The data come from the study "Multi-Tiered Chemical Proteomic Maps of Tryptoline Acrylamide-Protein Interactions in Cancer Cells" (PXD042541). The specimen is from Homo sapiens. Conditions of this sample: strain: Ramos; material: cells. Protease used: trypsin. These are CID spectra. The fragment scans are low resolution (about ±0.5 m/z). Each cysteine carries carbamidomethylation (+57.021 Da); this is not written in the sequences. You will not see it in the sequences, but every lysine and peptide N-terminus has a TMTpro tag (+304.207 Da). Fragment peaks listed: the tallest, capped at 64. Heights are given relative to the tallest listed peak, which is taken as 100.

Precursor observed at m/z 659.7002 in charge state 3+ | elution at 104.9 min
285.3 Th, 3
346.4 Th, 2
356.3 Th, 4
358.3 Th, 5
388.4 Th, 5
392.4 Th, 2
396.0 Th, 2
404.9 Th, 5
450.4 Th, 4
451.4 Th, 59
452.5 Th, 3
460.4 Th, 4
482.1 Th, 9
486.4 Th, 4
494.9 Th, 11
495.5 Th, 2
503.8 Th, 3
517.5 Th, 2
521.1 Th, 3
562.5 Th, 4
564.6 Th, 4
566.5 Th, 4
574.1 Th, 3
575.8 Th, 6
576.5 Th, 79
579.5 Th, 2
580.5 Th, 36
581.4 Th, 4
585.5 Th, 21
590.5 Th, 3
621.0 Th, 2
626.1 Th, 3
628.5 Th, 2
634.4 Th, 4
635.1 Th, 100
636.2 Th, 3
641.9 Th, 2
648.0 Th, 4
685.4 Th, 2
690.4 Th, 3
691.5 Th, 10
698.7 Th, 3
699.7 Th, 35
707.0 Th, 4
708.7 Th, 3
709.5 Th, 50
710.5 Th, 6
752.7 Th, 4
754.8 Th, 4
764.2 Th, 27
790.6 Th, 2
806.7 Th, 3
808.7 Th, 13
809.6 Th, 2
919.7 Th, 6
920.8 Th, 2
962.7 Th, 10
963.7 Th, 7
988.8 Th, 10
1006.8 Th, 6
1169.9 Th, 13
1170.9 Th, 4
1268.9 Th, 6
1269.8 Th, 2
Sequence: WVSELSYVEEK, 0.99
Calculated mass: 1976.0752 Da; Mass error: +1.8 ppm; Cleavages seen: 8 of 10; Protein match: Pericentriolar material 1 protein (PCM1, Q15154); Location: 986-996; Organism: Homo sapiens; Measured neutral mass: 1976.079 Da
What each peak is:
404.9 y4^2+
451.4 y1
452.5 y1 13C
486.4 y5^2+
494.9 b6-18^2+
576.5 b7-18^2+
580.5 y2
581.4 y2 13C
585.5 b7^2+
590.5 b2
626.1 b8-18^2+
635.1 b8^2+
691.5 y3-18
699.7 b9^2+
709.5 y3
710.5 y3 13C
764.2 b10^2+
806.7 b4
808.7 y4
809.6 y4 13C
919.7 b5
920.8 b5 13C
988.8 b6-18
1006.8 b6
1169.9 b7
1170.9 b7 13C
1268.9 b8
1269.8 b8 13C